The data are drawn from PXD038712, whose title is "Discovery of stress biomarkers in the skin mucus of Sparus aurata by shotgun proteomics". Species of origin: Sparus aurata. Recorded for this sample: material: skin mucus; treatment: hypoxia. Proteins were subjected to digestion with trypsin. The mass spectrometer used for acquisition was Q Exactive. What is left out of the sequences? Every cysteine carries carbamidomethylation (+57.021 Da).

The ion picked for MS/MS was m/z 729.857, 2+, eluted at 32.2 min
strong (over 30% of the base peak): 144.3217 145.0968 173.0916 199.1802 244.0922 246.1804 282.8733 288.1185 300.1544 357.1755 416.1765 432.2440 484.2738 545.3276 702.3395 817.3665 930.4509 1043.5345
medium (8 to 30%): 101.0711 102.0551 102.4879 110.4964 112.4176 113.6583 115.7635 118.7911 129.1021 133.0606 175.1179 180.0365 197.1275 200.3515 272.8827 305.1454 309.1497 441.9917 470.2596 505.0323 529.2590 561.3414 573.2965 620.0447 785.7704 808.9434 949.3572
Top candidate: TADQLLDETSHTK - secure, 99%
Elemental formula: C60H99N17O25
Explained intensity: 44%
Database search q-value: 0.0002
Protein match: Envoplakin-like (LOC115575925, A0A671U1Y1)
Position in protein: 1989-2001
Taxon: Sparus aurata
Observed mass: 1457.699 Da
Interpreted peaks: y5 at 573.30, y6 at 702.34, y7 at 817.37, y8 at 930.45, y9 at 1043.53, b2 at 173.09, b3 at 288.12, b4 at 416.18, b5 at 529.26, y1-H2O at 129.10, a2 at 145.10, internal DQL at 357.18, internal DQLL at 470.26, Imm-Q at 101.07, Imm-E at 102.06